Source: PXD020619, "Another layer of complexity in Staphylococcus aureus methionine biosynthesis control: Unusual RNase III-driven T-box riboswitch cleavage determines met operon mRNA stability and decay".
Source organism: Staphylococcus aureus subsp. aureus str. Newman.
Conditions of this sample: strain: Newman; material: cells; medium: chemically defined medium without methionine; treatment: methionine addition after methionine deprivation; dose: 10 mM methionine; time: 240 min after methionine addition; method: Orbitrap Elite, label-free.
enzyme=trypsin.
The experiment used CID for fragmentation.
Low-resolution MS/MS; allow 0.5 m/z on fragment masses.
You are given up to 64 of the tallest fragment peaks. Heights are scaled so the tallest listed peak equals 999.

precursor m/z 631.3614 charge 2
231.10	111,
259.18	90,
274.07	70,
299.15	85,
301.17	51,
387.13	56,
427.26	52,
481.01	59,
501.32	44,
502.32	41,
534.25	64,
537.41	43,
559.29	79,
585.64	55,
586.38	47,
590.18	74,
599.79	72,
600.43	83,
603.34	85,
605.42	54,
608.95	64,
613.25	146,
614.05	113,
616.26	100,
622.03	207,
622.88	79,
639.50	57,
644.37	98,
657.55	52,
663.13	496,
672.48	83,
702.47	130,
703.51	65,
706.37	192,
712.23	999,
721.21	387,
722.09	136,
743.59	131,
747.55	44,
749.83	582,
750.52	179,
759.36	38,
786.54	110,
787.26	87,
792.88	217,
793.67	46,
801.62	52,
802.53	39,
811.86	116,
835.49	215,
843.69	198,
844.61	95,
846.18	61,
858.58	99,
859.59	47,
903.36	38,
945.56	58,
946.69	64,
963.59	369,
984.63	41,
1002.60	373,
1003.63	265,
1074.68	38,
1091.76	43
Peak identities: 301.17 y5++ | 672.48 y6 | 835.49 y7 | 963.59 y8 | 1091.76 y9 | 299.15 b2 | 427.26 b3 | 590.18 b4 | 903.36 b7 | 945.56 y8-H2O | 1074.68 y9-NH3 | 644.37 b5-NH3
Proposed peptide: [Carbamidomethyl]-LQQYAELLVK
Probability correct: 0.35
Lower-ranked matches: none of these (0.65)